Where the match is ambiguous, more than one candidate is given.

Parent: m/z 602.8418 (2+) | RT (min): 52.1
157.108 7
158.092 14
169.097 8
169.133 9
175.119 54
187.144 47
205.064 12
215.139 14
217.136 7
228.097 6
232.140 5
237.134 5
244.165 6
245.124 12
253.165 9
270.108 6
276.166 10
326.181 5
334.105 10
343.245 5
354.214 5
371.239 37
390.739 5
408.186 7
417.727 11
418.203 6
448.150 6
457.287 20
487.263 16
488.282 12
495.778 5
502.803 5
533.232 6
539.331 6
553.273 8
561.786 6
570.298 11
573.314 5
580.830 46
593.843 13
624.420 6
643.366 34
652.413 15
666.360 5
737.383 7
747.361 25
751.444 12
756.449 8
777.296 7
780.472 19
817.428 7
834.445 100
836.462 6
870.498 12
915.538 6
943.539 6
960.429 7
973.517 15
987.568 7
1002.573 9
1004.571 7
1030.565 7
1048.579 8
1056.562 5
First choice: TLRPAIQYSR (prob. 0.99)
Matched intensity: 56%; Bonds covered: 7 of 9; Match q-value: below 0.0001; From protein: Sporulation related protein (SPO2925, Q5LPC3); Measured neutral mass: 1203.669 Da; Residues whose order the peaks leave open: T1-L2, P4-A5
What each peak is:
157.108 7 y1-H2O
158.092 14 y1-NH3
169.097 8 int(PA)
169.133 9 none
175.119 54 y1
187.144 47 a2
205.064 12 none
215.139 14 b2
217.136 7 none
228.097 6 none
232.140 5 none
237.134 5 none
244.165 6 none
245.124 12 y2-NH3
253.165 9 none
270.108 6 none
276.166 10 none
326.181 5 none
334.105 10 none
343.245 5 a3
354.214 5 b3-NH3
371.239 37 b3
390.739 5 b7²⁺
408.186 7 y3-NH3
417.727 11 y7²⁺
418.203 6 none
448.150 6 none
457.287 20 none
487.263 16 y8-NH3²⁺
488.282 12 none
495.778 5 y8²⁺
502.803 5 none
533.232 6 none
539.331 6 b5
553.273 8 y4
561.786 6 none
570.298 11 none
573.314 5 none
580.830 46 none
593.843 13 parent-H2O²⁺
624.420 6 a6
643.366 34 none
652.413 15 b6
666.360 5 y5
737.383 7 none
747.361 25 none
751.444 12 none
756.449 8 none
777.296 7 none
780.472 19 b7
817.428 7 none
834.445 100 y7
836.462 6 none
870.498 12 none
915.538 6 a8
943.539 6 b8
960.429 7 none
973.517 15 y8-NH3
987.568 7 none
1002.573 9 a9
1004.571 7 none
1030.565 7 b9
1048.579 8 none
1056.562 5 none
Apparently also in the isolation window: M(ox)GENIWGRPK (2+), giving 205.064 [b2], 244.165 [y2], 334.105 [b3], 448.150 [b4], 457.287 [y4], 643.366 [y5], 756.449 [y6], 870.498 [y7], 960.429 [b8], 1056.562 [y9]

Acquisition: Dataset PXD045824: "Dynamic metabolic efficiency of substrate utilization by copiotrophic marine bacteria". The study's record names Alteromonas macleodii and Ruegeria pomeroyi DSS-3. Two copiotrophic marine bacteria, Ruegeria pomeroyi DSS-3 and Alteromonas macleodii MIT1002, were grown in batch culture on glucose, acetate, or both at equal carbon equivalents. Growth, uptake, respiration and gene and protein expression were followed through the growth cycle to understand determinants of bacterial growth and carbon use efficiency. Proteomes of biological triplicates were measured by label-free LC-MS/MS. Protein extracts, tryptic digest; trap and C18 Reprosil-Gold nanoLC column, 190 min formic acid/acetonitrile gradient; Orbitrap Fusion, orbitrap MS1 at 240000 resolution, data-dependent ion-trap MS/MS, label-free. Experimental condition: strain: DSS-3; material: cells; medium: acetate. The proteins underwent trypsin digestion. What were the spectra measured on? Orbitrap Fusion.